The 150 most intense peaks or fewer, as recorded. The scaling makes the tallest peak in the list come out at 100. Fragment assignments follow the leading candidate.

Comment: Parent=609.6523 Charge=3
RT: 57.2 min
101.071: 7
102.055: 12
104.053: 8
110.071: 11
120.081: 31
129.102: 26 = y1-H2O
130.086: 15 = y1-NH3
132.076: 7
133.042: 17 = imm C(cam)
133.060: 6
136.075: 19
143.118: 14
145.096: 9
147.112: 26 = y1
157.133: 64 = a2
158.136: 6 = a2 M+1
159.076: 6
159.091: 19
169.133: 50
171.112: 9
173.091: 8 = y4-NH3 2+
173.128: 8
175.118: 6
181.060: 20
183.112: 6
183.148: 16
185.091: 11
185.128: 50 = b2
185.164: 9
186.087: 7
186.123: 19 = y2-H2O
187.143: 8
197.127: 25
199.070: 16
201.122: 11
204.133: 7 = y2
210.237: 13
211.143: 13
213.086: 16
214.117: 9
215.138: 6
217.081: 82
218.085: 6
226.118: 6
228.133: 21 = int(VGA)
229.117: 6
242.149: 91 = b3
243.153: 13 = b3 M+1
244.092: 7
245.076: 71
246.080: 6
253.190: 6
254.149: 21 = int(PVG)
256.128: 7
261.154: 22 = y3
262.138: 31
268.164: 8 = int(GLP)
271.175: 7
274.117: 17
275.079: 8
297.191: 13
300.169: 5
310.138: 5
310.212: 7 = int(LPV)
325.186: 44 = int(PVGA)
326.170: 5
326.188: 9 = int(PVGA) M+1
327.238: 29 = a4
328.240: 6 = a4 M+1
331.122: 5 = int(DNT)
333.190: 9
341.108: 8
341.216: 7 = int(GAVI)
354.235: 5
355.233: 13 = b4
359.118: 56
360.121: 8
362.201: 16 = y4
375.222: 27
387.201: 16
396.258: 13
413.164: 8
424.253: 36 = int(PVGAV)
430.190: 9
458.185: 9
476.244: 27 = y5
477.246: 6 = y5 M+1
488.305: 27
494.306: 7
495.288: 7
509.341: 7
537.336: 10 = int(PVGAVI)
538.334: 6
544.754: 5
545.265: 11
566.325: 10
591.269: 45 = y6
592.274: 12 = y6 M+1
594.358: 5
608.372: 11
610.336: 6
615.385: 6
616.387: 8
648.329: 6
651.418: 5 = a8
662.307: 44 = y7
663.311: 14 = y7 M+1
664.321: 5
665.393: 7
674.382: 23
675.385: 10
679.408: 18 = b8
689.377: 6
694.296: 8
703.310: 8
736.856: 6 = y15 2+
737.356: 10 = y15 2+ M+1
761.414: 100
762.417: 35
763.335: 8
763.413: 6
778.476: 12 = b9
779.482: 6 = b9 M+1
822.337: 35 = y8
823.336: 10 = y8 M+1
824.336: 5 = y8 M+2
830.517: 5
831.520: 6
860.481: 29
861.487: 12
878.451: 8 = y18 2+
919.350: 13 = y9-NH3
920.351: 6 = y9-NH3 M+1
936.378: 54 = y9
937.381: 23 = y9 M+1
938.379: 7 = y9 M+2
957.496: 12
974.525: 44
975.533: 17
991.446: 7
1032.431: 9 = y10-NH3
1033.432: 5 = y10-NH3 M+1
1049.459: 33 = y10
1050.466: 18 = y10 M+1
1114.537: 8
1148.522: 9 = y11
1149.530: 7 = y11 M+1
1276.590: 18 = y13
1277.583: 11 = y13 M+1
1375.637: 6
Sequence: ALGLPVGAVINC(cam)ADNTGGK (0.99)
Molecular formula: C77H131N23O26S
Theoretical neutral mass: 1825.9356 Da
Error: -0.3 ppm
Intensity explained: 44%
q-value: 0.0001
Precursor neutral mass: 1825.935 Da

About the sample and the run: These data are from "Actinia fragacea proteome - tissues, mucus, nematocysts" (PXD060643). The analysed material came from Actinia fragacea. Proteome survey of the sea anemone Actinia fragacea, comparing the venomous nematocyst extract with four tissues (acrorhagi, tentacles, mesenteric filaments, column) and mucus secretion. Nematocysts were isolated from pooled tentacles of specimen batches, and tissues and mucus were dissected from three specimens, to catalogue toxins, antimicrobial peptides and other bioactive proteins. The sample: extract: SDT buffer protein extract, trypsin digest. The protease used was trypsin. Acquired on Q Exactive HF with HCD.